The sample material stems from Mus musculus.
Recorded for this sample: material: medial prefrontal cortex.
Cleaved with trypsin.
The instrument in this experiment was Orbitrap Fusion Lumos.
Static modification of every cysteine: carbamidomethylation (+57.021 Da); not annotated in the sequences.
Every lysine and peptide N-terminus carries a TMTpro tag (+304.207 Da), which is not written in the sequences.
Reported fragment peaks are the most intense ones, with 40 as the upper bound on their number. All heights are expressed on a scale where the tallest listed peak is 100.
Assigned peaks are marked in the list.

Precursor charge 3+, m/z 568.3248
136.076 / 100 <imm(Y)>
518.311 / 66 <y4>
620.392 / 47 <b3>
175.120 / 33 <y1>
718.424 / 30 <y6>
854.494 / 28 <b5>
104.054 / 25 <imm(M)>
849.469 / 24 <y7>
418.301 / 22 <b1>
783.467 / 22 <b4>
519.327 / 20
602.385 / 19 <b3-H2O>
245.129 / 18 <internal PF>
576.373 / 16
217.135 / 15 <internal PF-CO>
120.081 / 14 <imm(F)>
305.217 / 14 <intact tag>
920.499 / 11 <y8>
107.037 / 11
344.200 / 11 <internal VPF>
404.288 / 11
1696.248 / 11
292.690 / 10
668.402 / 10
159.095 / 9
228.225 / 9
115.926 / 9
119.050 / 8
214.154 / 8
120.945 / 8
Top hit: LTTYAMTVPFVR - 99%
Formula: C73[13C]7H128N16[15N]2O20S; Calculated monoisotopic mass: 1701.9449 Da; Error: +4.5 ppm; Share of listed intensity explained: 78%; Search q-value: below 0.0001; Protein match: Trifunctional enzyme subunit alpha, mitochondrial (Hadha, Q8BMS1); Position in protein: 268-279; Residues the ladder does not order: T7-V8, P9-V11